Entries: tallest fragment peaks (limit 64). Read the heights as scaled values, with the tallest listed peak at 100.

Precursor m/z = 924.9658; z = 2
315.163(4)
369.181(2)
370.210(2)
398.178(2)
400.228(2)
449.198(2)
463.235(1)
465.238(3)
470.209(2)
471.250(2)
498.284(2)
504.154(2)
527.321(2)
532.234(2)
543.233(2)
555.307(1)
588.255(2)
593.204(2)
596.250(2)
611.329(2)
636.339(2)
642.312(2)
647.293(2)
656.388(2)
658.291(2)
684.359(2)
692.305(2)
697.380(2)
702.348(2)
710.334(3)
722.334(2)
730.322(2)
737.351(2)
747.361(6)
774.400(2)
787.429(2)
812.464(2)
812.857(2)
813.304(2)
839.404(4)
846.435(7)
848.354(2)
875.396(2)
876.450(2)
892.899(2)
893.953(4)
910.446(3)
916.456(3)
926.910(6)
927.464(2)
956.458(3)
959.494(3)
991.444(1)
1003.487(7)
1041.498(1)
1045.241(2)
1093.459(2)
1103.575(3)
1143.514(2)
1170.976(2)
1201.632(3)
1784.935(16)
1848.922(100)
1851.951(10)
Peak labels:
692.305  y6
1003.487  y9
1201.632  y11
315.163  b3
747.361  b7
846.435  b8
588.255  y5-NH3
463.235  b9-H2O++
916.456  precursor-NH3++
1848.922  precursor
Best hit: KGESVM[Oxidation]VVPTLSEEEAK
Estimated confidence: fairly confident, 90%
Calculated mass: 1847.9186 Da; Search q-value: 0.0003; Precursor neutral mass: 1847.917 Da

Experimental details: Taxonomy: Mus musculus. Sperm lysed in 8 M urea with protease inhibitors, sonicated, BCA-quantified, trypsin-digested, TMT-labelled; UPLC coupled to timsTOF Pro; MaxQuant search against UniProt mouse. Experimental condition: material: sperm from caudal epididymis; time: 8 weeks old; multiplexed genotypes: Tmem232 knockout and wild type. The digest was prepared with trypsin. The data come from timsTOF Pro. These are deconvoluted peaks, so an ion of higher charge, the precursor included, can appear at its 1+ m/z.